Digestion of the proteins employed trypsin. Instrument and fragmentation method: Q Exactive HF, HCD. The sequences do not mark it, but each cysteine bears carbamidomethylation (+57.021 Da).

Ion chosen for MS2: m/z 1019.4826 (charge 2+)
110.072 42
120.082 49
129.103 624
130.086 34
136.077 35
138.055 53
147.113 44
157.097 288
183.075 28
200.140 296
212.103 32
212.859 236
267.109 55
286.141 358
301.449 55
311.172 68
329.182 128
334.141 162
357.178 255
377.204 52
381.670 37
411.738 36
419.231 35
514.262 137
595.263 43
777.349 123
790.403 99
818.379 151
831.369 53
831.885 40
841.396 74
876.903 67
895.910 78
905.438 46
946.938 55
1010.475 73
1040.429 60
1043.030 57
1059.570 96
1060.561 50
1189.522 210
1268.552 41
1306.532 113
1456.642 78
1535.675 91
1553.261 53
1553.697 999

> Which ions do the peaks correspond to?
y1 147.113 | y3 377.204 | y4 514.262 | y6 790.403 | y7 905.438 | y12 1456.642 | y13 1553.697 | y13²⁺ 777.349 | y14²⁺ 841.396 | y15²⁺ 876.903 | b2 157.097 | b3 286.141 | b4 357.178 | b16²⁺ 895.910 | y1-NH3 130.086 | y13-H2O 1535.675 | a2 129.103 | a4 329.182 | parent-H2O²⁺ 1010.475 | int AK 200.140 | int HE 267.109 | Imm-H 110.072 | Imm-F 120.082 | Imm-Y 136.077

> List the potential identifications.
GVEAKPGMSFEDYIHETK (firm, 99%)

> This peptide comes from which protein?
Mucin-5B (muc2.1, A0AC58IXE6), residues 1432 to 1449.